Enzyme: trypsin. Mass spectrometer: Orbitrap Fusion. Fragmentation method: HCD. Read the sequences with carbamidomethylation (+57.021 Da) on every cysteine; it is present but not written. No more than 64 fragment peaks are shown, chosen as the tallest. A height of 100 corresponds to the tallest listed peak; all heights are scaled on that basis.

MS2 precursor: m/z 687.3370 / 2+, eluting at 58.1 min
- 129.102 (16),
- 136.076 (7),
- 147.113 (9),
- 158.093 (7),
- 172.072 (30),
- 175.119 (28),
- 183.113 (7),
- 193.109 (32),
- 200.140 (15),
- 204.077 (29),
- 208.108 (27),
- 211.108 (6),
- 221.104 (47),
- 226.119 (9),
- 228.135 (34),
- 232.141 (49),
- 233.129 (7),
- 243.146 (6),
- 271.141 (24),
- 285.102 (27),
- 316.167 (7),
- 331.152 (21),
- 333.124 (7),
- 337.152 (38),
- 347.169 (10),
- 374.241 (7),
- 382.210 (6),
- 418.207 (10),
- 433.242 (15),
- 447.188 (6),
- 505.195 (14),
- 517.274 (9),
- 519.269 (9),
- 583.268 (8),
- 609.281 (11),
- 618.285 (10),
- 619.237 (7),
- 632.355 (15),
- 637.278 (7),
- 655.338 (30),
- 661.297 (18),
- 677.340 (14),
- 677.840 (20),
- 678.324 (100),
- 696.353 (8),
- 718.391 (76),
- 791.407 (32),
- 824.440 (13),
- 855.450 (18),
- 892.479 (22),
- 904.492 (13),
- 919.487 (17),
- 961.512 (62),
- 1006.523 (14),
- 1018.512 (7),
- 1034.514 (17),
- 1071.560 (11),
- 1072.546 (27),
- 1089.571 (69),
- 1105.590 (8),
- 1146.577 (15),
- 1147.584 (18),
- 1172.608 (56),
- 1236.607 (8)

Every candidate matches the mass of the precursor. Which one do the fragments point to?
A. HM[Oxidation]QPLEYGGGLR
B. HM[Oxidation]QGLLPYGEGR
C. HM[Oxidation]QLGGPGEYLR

B (HM[Oxidation]QGLLPYGEGR). Matching the b and y ions to the spectrum gives 5 for A, 12 for B and 7 for C.

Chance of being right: 99%
Fragment annotation:
678.324 → y6
1089.571 → y10
961.512 → y9
1172.608 → y11-CH4SO
232.141 → y2
221.104 → b2-CH4SO
791.407 → y7
655.338 → p-CH4SO++
175.119 → y1
1072.546 → y10-NH3
285.102 → b2
331.152 → y6-NH3++
661.297 → y6-NH3
632.355 → b6-CH4SO
904.492 → y8
1071.560 → y10-H2O
418.207 → y4
519.269 → b5-CH4SO
583.268 → b5
696.353 → b6
1236.607 → y11
333.124 → int. M[Oxidation]QG
136.076 → Imm-Y
158.093 → y1-NH3
447.188 → int. PYGE
Probable second peptide in the scan: QPQYHPFAVER, 2+, precursor 686.35. Ions: b2 226.119, y6 718.391, y7 855.450, y8 1018.512, y9 1146.577